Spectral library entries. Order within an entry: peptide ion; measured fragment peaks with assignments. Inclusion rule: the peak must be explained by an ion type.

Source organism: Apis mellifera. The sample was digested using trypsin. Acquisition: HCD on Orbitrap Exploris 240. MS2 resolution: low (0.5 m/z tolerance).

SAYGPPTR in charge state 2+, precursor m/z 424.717
> m_z:131.22 i:0.324 annotation:a(2)+
> m_z:136.18 i:1.000 annotation:Imm-Y
> m_z:158.20 i:0.068 annotation:y(1)-NH3+
> m_z:159.16 i:0.137 annotation:b(2)+
> m_z:175.26 i:0.293 annotation:y(1)+
> m_z:235.76 i:0.125 annotation:y(4)++
> m_z:258.21 i:0.046 annotation:y(2)-H2O+
> m_z:276.24 i:0.069 annotation:y(2)+
> m_z:322.18 i:0.038 annotation:b(3)+
> m_z:373.27 i:0.149 annotation:y(3)+
> m_z:374.20 i:0.046 annotation:y(3)+ isotope
> m_z:453.29 i:0.072 annotation:y(4)-NH3+
> m_z:470.32 i:0.230 annotation:y(4)+
> m_z:471.34 i:0.060 annotation:y(4)+ isotope
> m_z:476.30 i:0.071 annotation:b(5)+
> m_z:509.38 i:0.115 annotation:y(5)-H2O+
> m_z:527.35 i:0.442 annotation:y(5)+
> m_z:528.35 i:0.141 annotation:y(5)+ isotope
> m_z:573.37 i:0.076 annotation:b(6)+
> m_z:690.44 i:0.176 annotation:y(6)+
> m_z:691.44 i:0.081 annotation:y(6)+ isotope
Confidence: 99%

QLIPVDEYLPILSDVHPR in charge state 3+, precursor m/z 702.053
> m_z:175.21 i:0.356 annotation:y(1)+
> m_z:214.21 i:0.409 annotation:a(2)+
> m_z:224.24 i:0.138 annotation:b(2)-H2O+
> m_z:225.21 i:0.151 annotation:b(2)-NH3+
> m_z:242.22 i:0.454 annotation:b(2)+
> m_z:272.20 i:0.269 annotation:y(2)+
> m_z:312.24 i:0.442 annotation:y(5)++
> m_z:338.26 i:0.189 annotation:b(3)-NH3+
> m_z:355.35 i:0.345 annotation:b(3)+
> m_z:508.34 i:0.460 annotation:y(4)+
> m_z:509.18 i:0.155 annotation:y(4)+ isotope
> m_z:710.43 i:0.405 annotation:y(6)+
> m_z:711.39 i:0.174 annotation:y(6)+ isotope
> m_z:823.51 i:0.248 annotation:y(7)+
> m_z:1033.68 i:1.000 annotation:y(9)+
> m_z:1034.63 i:0.570 annotation:y(9)+ isotope
Confidence: 99%